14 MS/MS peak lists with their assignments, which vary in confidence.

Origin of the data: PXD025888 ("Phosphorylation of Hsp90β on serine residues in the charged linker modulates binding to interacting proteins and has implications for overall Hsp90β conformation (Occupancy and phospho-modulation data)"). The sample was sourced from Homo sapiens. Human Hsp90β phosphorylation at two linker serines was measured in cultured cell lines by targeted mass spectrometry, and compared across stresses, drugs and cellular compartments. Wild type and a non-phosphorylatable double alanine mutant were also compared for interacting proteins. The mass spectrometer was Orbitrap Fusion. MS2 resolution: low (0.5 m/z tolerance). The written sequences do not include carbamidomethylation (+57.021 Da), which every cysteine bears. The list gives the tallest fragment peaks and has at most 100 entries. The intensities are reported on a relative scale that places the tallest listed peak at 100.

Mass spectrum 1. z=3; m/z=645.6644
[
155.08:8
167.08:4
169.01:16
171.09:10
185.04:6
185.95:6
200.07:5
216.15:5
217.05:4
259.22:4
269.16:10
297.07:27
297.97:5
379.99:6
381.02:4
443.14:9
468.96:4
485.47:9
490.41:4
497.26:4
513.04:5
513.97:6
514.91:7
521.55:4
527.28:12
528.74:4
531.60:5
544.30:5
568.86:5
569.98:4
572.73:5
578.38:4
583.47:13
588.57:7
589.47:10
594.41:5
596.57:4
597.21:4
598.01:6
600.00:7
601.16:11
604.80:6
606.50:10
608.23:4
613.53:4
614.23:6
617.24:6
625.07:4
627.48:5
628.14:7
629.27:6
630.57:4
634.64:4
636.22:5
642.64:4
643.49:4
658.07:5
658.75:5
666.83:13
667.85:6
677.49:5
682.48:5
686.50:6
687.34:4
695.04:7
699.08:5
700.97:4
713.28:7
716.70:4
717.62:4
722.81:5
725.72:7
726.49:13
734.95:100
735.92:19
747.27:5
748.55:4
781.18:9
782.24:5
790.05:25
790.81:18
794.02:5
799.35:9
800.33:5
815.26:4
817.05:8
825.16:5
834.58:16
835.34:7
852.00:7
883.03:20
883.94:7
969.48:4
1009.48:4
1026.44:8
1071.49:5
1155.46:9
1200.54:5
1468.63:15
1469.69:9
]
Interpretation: VAPAQPSEEGPGR(+10.01)K(+8.01)DENK(+8.01)
Confidence: near certain
Taxon: Homo sapiens
Precursor neutral mass: 1933.971 Da
Peak annotations:
  155.08 y1
  269.16 y2
  815.26 y6
  969.48 y8
  485.47 y8++
  1026.44 y9
  513.97 y9++
  1155.46 y10
  578.38 y10++
  686.50 y12++
  1468.63 y13
  734.95 y13++
  799.35 y14++
  834.58 y15++
  883.03 y16++
  171.09 b2
  790.05 y14-H2O++
  1469.69 y13 13C

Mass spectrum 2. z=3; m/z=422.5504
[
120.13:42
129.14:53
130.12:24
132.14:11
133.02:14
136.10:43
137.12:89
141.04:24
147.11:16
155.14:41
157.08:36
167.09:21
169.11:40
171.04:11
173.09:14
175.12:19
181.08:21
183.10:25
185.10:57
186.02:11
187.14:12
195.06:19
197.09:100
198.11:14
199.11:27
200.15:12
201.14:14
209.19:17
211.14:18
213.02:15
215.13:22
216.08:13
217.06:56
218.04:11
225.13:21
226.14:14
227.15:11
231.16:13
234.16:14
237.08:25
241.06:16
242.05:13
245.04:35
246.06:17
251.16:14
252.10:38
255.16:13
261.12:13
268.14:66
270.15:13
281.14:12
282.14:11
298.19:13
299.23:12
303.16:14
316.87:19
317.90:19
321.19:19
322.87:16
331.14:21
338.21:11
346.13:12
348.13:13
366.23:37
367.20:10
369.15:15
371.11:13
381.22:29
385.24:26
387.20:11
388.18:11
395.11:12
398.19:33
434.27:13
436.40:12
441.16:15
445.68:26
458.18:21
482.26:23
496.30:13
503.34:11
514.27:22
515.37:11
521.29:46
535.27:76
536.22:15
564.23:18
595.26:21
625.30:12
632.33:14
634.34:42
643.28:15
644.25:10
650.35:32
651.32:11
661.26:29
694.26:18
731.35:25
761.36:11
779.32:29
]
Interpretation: none found
Precursor neutral mass: 1264.629 Da

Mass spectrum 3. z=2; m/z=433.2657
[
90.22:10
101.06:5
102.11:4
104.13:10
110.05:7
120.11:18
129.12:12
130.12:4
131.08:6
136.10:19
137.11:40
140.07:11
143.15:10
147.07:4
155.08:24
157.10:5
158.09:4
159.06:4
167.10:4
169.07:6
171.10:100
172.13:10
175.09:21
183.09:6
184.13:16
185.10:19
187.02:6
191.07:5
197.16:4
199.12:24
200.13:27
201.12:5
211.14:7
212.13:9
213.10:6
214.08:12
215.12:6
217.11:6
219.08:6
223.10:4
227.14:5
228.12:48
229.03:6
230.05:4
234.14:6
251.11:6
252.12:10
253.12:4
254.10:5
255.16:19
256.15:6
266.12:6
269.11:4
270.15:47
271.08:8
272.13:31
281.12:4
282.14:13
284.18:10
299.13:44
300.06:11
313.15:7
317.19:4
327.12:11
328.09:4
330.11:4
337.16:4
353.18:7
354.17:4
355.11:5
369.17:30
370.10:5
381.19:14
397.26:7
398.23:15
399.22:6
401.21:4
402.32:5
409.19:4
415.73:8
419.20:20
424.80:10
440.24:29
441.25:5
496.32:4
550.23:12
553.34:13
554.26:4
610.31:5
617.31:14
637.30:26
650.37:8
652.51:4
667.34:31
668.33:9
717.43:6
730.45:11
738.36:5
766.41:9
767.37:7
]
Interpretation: VVNLAVDK(+8.01)
Confidence: near certain
Taxon: Homo sapiens
Precursor neutral mass: 864.517 Da
Peak annotations:
  155.08 y1
  270.15 y2
  369.17 y3
  440.24 y4
  553.34 y5
  667.34 y6
  766.41 y7
  199.12 b2
  313.15 b3
  137.11 y1-H2O
  252.12 y2-H2O
  650.37 y6-NH3
  409.19 b4-NH3
  171.10 a2
  398.23 a4
  370.10 y3 13C
  441.25 y4 13C
  554.26 y5 13C
  668.33 y6 13C

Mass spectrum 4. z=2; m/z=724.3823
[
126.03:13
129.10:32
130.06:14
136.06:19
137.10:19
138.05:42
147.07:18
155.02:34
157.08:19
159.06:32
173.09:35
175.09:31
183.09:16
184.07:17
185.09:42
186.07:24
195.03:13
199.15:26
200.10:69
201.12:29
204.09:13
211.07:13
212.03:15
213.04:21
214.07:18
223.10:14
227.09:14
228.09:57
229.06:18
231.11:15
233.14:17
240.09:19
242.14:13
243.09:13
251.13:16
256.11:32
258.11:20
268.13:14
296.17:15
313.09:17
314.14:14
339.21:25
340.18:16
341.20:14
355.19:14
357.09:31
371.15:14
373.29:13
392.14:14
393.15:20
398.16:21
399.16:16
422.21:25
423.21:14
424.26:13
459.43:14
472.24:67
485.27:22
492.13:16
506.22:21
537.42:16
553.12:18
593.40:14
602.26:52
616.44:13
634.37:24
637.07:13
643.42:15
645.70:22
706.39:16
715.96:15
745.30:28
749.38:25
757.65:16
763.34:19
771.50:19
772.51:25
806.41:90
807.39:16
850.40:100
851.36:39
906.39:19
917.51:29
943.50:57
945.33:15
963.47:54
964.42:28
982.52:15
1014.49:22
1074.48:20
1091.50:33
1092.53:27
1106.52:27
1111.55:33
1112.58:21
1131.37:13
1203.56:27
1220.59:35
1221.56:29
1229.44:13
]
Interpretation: NLEQISEQIHAR(+10.01)
Confidence: near certain
Taxon: Homo sapiens
Precursor neutral mass: 1446.750 Da
Peak annotations:
  185.09 y1
  256.11 y2
  393.15 y3
  506.22 y4
  634.37 y5
  763.34 y6
  850.40 y7
  963.47 y8
  1091.50 y9
  1220.59 y10
  228.09 b2
  357.09 b3
  485.27 b4
  1074.48 y9-NH3
  1203.56 y10-NH3
  211.07 b2-NH3
  339.21 b3-H2O
  200.10 a2
  851.36 y7 13C
  964.42 y8 13C
  1092.53 y9 13C
  1221.56 y10 13C

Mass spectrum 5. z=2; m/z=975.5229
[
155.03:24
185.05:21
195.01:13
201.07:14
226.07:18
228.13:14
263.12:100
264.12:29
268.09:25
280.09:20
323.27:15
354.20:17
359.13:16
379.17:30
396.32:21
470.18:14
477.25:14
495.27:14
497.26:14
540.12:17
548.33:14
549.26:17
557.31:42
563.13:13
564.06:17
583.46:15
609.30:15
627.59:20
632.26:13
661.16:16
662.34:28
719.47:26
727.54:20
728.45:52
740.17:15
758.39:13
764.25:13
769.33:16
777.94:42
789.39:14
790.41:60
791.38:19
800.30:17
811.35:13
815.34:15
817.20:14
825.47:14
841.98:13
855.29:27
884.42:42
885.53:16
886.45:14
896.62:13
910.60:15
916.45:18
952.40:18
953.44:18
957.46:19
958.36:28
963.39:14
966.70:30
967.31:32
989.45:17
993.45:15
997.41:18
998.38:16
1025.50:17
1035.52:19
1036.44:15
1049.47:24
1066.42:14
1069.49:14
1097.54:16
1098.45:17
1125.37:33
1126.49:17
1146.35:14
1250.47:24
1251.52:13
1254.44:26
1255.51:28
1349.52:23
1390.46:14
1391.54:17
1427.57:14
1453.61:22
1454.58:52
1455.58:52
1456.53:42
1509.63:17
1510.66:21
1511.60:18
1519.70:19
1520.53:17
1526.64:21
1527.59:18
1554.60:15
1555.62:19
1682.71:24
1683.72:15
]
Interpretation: LR(+10.01)PQTYDLQESNVQLK(+8.01)
Confidence: near certain
Taxon: Homo sapiens
Precursor neutral mass: 1949.031 Da
Peak annotations:
  155.03 y1
  268.09 y2
  495.27 y4
  609.30 y5
  825.47 y7
  953.44 y8
  1066.42 y9
  280.09 b2
  769.33 b6
  884.42 b7
  997.41 b8
  1125.37 b9
  1254.44 b10
  1455.58 b12
  728.45 b12++
  1554.60 b13
  777.94 b13++
  1682.71 b14
  379.17 y3-NH3
  1049.47 y9-NH3
  263.12 b2-NH3
  359.13 b3-H2O
  1526.64 a13
  1427.57 a12 or y12-H2O
  966.70 parent-H2O++
  967.31 parent-NH3++
  885.53 b7 13C
  1126.49 b9 13C
  1456.53 b12 13C
  1683.72 b14 13C

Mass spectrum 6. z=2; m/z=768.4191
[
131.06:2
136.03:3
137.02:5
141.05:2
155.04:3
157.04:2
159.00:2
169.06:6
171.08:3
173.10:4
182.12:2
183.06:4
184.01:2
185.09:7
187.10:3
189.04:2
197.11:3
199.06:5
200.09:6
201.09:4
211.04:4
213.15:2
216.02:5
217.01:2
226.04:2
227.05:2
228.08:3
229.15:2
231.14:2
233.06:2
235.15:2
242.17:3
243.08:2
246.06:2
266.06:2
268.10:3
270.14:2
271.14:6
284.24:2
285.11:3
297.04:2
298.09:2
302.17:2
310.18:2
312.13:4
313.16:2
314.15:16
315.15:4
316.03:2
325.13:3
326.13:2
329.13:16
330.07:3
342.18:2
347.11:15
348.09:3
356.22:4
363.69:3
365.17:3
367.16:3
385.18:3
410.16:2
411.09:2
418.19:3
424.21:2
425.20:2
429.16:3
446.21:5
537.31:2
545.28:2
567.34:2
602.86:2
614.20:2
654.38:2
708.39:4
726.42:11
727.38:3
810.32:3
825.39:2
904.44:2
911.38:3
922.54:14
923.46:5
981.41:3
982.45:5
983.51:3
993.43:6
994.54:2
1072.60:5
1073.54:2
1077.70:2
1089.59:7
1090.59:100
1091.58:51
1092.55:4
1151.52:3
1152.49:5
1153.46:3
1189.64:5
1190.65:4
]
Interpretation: MSQVPAPVPLMSLR(+10.01)
Confidence: near certain
Taxon: Homo sapiens
Precursor neutral mass: 1534.824 Da
Peak annotations:
  185.09 y1
  385.18 y3
  726.42 y6
  825.39 y7
  922.54 y8
  1090.59 y10
  1189.64 y11
  347.11 b3
  446.21 b4
  614.20 b6
  810.32 b8
  1151.52 b11
  367.16 y3-H2O
  708.39 y6-H2O
  1072.60 y10-H2O
  329.13 b3-H2O
  429.16 b4-NH3
  418.19 a4
  727.38 y6 13C
  923.46 y8 13C
  1091.58 y10 13C
  1190.65 y11 13C

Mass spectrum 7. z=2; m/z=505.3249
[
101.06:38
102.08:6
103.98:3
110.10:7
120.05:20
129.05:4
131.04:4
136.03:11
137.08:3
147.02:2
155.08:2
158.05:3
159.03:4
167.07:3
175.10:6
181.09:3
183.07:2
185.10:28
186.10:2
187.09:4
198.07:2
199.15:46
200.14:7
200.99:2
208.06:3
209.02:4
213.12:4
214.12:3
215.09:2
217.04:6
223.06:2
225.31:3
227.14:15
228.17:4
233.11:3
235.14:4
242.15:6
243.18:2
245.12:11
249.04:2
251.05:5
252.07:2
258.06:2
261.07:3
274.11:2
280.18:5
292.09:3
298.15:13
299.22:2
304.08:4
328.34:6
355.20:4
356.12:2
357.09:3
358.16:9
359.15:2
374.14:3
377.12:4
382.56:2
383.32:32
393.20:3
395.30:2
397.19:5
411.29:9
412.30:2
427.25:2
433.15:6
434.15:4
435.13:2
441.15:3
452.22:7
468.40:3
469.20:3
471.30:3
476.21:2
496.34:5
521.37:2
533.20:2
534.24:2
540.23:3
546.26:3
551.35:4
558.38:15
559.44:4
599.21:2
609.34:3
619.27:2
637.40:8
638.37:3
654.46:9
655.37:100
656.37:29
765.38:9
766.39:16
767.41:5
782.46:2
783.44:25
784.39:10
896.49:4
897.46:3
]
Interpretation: LLQPFLLR(+10.01)
Confidence: near certain
Taxon: Homo sapiens
Precursor neutral mass: 1008.635 Da
Peak annotations:
  185.10 y1
  298.15 y2
  411.29 y3
  558.38 y4
  655.37 y5
  783.44 y6
  896.49 y7
  227.14 b2
  355.20 b3
  452.22 b4
  167.07 y1-H2O
  766.39 y6-NH3
  199.15 a2
  120.05 imm F
  412.30 y3 13C
  559.44 y4 13C
  656.37 y5 13C
  767.41 y6-NH3 13C
  784.39 y6 13C
  897.46 y7 13C

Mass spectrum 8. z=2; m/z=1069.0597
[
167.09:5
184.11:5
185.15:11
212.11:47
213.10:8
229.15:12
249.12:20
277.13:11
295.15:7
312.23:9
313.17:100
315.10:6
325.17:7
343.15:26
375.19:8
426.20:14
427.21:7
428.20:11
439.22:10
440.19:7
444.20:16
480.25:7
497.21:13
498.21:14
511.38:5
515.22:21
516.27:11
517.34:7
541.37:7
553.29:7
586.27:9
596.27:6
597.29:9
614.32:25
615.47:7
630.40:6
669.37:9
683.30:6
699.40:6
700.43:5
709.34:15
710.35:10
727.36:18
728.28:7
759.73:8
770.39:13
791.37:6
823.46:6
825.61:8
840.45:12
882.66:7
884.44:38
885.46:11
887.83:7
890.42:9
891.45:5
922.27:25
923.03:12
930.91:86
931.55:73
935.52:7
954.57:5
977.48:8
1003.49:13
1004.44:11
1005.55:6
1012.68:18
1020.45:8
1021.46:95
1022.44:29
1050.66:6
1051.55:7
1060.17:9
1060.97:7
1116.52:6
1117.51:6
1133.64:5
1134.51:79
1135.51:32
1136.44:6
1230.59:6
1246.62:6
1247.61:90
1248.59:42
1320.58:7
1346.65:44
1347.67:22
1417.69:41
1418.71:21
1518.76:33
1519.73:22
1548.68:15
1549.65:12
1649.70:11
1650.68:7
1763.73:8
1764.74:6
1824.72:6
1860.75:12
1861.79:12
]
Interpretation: LYPNMTAVLLHNTQLDQR(+10.01)
Confidence: near certain
Taxon: Homo sapiens
Precursor neutral mass: 2136.105 Da
Peak annotations:
  185.15 y1
  313.17 y2
  428.20 y3
  541.37 y4
  669.37 y5
  770.39 y6
  884.44 y7
  1021.46 y8
  1134.51 y9
  1247.61 y10
  1346.65 y11
  1417.69 y12
  709.34 y12++
  1518.76 y13
  1649.70 y14
  825.61 y14++
  1763.73 y15
  930.91 y16++
  1012.68 y17++
  277.13 b2
  791.37 b7
  890.42 b8
  1003.49 b9
  167.09 y1-H2O
  295.15 y2-H2O
  1117.51 y9-NH3
  1230.59 y10-NH3
  249.12 a2
  1060.17 parent-H2O++
  885.46 y7 13C
  891.45 b8 13C
  1022.44 y8 13C
  1135.51 y9 13C
  1248.59 y10 13C
  1347.67 y11 13C
  1418.71 y12 13C
  1519.73 y13 13C
  1650.68 y14 13C
  1764.74 y15 13C

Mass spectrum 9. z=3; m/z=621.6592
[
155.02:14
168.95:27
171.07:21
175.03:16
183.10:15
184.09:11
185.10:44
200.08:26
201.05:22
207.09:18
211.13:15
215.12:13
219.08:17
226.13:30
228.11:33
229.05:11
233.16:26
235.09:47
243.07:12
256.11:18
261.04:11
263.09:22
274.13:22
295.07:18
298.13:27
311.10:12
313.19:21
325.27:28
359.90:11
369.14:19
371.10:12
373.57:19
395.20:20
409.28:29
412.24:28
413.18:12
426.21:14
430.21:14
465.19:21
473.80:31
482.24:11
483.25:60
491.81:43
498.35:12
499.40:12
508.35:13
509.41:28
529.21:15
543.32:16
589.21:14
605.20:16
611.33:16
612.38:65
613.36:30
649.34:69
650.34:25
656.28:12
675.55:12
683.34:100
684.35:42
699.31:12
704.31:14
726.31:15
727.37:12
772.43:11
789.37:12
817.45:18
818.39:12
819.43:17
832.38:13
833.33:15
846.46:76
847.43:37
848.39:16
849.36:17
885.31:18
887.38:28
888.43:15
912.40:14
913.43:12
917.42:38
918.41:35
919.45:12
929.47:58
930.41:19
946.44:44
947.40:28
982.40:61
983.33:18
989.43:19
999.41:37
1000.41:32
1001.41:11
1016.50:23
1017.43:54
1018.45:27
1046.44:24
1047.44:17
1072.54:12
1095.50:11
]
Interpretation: LGSR(+10.01)PQPAEAYAEAVQR(+10.01)
Confidence: near certain
Taxon: Homo sapiens
Precursor neutral mass: 1861.956 Da
Peak annotations:
  185.10 y1
  313.19 y2
  412.24 y3
  483.25 y4
  612.38 y5
  683.34 y6
  846.46 y7
  917.42 y8
  1046.44 y9
  171.07 b2
  649.34 b6
  325.27 b6++
  817.45 b8
  409.28 b8++
  946.44 b9
  473.80 b9++
  1017.43 b10
  509.41 b10++
  726.31 b14++
  395.20 y3-NH3
  613.36 y5 13C
  650.34 b6 13C
  684.35 y6 13C
  818.39 b8 13C
  847.43 y7 13C
  947.40 b9 13C
  1018.45 b10 13C
  1047.44 y9 13C

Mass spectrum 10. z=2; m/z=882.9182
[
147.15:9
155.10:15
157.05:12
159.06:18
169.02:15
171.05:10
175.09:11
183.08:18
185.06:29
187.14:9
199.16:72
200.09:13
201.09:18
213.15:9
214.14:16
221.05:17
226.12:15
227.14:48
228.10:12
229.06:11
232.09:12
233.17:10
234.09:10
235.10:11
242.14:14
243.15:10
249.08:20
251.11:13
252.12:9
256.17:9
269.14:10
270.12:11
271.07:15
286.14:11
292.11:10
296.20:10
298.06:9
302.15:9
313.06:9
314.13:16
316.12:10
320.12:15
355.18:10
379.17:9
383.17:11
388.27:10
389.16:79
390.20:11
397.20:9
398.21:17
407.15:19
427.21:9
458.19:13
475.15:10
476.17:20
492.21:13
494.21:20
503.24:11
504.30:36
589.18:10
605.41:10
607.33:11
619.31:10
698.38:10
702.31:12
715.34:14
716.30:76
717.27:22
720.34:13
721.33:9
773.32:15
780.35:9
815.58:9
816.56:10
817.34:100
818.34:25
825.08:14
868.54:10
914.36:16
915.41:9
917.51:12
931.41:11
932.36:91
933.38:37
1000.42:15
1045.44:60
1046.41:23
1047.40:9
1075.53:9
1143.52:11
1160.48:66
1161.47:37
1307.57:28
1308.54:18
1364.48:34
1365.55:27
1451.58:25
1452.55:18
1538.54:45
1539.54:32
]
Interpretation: LLSSGFDIDTPDDFGR(+10.01)
Confidence: near certain
Taxon: Homo sapiens
Precursor neutral mass: 1763.822 Da
Peak annotations:
  185.06 y1
  242.14 y2
  389.16 y3
  504.30 y4
  619.31 y5
  716.30 y6
  817.34 y7
  932.36 y8
  1045.44 y9
  1160.48 y10
  1307.57 y11
  1364.48 y12
  1451.58 y13
  1538.54 y14
  227.14 b2
  314.13 b3
  458.19 b5
  605.41 b6
  720.34 b7
  914.36 y8-H2O
  296.20 b3-H2O
  383.17 b4-H2O
  702.31 b7-H2O
  199.16 a2
  286.14 a3
  390.20 y3 13C
  717.27 y6 13C
  818.34 y7 13C
  915.41 y8-H2O 13C
  933.38 y8 13C
  1046.41 y9 13C
  1161.47 y10 13C
  1308.54 y11 13C
  1365.55 y12 13C
  1452.55 y13 13C
  1539.54 y14 13C

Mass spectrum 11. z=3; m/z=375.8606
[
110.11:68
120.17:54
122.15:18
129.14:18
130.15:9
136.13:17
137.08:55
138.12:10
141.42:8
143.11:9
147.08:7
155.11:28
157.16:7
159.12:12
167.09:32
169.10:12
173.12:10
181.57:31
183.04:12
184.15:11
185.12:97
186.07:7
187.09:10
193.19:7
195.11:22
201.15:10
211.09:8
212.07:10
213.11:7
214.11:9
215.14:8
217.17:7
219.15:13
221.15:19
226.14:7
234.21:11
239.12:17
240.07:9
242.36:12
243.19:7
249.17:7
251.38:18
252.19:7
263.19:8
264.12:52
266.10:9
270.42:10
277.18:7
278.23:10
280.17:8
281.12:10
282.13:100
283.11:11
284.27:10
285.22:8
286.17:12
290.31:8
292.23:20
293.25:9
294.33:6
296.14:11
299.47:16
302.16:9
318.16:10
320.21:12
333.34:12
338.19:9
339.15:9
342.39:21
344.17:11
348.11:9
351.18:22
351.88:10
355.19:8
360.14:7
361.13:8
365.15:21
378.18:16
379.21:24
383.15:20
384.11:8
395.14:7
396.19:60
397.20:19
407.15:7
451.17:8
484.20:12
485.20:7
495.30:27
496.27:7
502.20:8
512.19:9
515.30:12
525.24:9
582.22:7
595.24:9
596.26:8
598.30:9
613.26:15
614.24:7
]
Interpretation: SGHTFTVNPR(+10.01)
Confidence: near certain
Taxon: Homo sapiens
Precursor neutral mass: 1124.560 Da
Peak annotations:
  185.12 y1
  396.19 y3
  495.30 y4
  383.15 b4
  167.09 y1-H2O
  378.18 y3-H2O
  379.21 y3-NH3
  365.15 b4-H2O
  355.19 a4
  264.12 y2-H2O or b3-H2O
  282.13 y2 or b3
  110.11 imm H
  120.17 imm F
  397.20 y3 13C
  496.27 y4 13C

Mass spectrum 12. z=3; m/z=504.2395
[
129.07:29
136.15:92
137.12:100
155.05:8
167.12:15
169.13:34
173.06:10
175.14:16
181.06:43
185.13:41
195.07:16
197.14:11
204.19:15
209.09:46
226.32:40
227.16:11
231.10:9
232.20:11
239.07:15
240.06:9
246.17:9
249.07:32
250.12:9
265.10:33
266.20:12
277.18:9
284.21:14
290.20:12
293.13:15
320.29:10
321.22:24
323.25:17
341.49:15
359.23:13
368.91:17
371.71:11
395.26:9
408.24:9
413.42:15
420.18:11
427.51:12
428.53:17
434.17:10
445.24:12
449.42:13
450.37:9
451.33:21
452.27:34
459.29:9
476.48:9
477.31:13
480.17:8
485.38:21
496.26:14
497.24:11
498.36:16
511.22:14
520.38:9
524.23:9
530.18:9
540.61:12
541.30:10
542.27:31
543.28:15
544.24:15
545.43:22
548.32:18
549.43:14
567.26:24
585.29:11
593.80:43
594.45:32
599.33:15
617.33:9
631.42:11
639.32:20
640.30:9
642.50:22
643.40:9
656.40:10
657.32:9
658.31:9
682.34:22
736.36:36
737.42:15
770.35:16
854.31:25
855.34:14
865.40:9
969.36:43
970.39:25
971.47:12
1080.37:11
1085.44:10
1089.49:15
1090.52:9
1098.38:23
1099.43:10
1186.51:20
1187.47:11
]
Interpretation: K(+8.01)IYEDGDDDMK(+8.01)R(+10.01)
Confidence: near certain
Taxon: Homo sapiens
Precursor neutral mass: 1509.697 Da
Peak annotations:
  185.13 y1
  321.22 y2
  452.27 y3
  567.26 y4
  682.34 y5
  854.31 y7
  969.36 y8
  485.38 y8++
  1098.38 y9
  631.42 y10++
  542.27 b4
  530.18 b9++
  167.12 y1-H2O
  232.20 b2-H2O
  395.26 b3-H2O
  524.23 b4-H2O
  639.32 b5-H2O
  498.36 parent-H2O+++
  136.15 imm Y
  543.28 b4 13C
  855.34 y7 13C
  970.39 y8 13C
  1099.43 y9 13C

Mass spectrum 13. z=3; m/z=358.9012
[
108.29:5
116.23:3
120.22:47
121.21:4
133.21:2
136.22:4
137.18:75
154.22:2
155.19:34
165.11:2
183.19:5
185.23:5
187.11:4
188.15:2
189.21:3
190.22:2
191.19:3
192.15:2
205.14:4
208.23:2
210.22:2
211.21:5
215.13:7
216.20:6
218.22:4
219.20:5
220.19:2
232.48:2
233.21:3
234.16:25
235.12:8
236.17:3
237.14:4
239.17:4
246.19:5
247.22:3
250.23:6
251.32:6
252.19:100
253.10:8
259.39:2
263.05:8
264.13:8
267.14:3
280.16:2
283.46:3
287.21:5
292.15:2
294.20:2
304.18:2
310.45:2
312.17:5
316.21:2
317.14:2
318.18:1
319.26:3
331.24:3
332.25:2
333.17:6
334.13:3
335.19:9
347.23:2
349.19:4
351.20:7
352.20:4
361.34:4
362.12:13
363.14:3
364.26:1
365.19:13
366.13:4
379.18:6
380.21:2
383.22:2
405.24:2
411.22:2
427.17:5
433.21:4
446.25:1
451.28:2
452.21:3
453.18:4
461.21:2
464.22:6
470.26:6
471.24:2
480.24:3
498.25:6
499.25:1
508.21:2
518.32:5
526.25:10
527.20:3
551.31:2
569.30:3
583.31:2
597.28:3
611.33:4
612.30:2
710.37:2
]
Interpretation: IK(+8.01)VDFVIPK(+8.01)
Confidence: near certain
Taxon: Homo sapiens
Precursor neutral mass: 1073.682 Da
Peak annotations:
  155.19 y1
  252.19 y2
  365.19 y3
  250.23 b2
  349.19 b3
  137.18 y1-H2O
  234.16 y2-H2O
  120.22 imm F
  366.13 y3 13C

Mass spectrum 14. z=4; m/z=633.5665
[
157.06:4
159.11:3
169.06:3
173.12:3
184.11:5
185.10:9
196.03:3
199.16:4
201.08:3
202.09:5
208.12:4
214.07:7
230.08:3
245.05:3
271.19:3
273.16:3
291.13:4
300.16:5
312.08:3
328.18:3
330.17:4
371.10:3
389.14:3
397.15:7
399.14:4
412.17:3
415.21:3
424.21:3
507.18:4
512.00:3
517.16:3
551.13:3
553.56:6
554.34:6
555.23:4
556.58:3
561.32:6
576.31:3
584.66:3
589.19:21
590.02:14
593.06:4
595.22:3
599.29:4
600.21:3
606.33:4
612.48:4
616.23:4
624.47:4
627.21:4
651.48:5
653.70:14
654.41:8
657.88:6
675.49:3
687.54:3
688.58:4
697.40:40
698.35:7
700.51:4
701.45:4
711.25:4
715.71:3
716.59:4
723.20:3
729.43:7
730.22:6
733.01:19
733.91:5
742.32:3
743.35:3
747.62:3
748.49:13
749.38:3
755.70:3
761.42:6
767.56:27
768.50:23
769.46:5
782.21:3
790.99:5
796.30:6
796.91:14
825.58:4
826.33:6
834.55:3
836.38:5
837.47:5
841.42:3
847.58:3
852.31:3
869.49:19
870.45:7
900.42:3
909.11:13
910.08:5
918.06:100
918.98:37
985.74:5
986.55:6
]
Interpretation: GSSGGSGAK(+8.01)PSDAASEAAR(+10.01)PATSTLNR(+10.01)
Confidence: near certain
Taxon: Homo sapiens
Precursor neutral mass: 2530.237 Da
Peak annotations:
  185.10 y1
  701.45 y6
  589.19 y11++
  653.70 y12++
  733.01 y14++
  918.06 y18++
  767.56 y24+++
  909.11 y18-H2O++
  697.40 b9 or y13++
  869.49 y8 or y17++